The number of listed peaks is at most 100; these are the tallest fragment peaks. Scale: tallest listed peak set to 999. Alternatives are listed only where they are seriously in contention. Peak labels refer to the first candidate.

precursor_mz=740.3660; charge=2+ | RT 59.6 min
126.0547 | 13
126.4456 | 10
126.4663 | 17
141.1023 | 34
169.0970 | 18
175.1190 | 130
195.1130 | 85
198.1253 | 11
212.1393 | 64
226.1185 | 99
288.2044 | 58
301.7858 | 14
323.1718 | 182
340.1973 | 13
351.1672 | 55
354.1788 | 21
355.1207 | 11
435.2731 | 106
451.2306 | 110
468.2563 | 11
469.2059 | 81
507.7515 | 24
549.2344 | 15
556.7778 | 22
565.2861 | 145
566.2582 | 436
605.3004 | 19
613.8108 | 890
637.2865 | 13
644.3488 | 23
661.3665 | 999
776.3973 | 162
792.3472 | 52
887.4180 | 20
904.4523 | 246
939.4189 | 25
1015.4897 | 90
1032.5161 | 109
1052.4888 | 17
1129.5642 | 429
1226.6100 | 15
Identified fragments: y1 +R 175.12 | y2 +L 288.20 | y3 +F 435.27 | y5 +PE 661.37 | y6 +D 776.40 | y7 +Q 904.45 | y8 +Q 1032.52 | y9 +P 1129.56 | y9++ 565.29 | y10 +P 1226.61 | y10++ 613.81 | b4 351.17 | y5-NH3 644.35 | y7-NH3 887.42 | y8-NH3 1015.49 | y8-H2O++ 507.75 | y9-NH3++ 556.78 | y10-NH3++ 605.30 | a3 226.12 | a4 323.17 | AP-CO internal 141.10 | AP internal 169.10 | PP internal 195.11 | PQQ internal 354.18 | PPQQ internal 451.23 | PQQD internal 469.21 | PPQQD internal 566.26
Possible peptides:
#1 [Gln->pyro-Glu]-QAAPPQQDPEFLR: 99%
Elemental formula: C66H98N18O21
Calculated mass: 1478.7154 Da
Mass error: +1.4 ppm
Share of listed intensity explained: 94%
Bonds covered: 9 of 12
From protein: DNA damage-inducible protein 1 (SMACR_01698, A0A8S8ZYK0)
Location: 96-108
Observed mass: 1478.717 Da
Order not fixed by the main ion series: Q1-A3, P9-E10

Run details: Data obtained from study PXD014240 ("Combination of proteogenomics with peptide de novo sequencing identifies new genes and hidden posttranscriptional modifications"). Organism: Sordaria macrospora. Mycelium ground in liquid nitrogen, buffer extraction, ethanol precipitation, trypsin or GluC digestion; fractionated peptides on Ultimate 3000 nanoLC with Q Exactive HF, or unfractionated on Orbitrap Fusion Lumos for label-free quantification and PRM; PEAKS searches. Recorded for this sample: strain: R19027 (wild type); genotype: wild type; genome: PRJNA391581; material: mycelium; time: 7 days; medium: BMM liquid medium; method: trypsin digestion, pH 8. Protease: trypsin.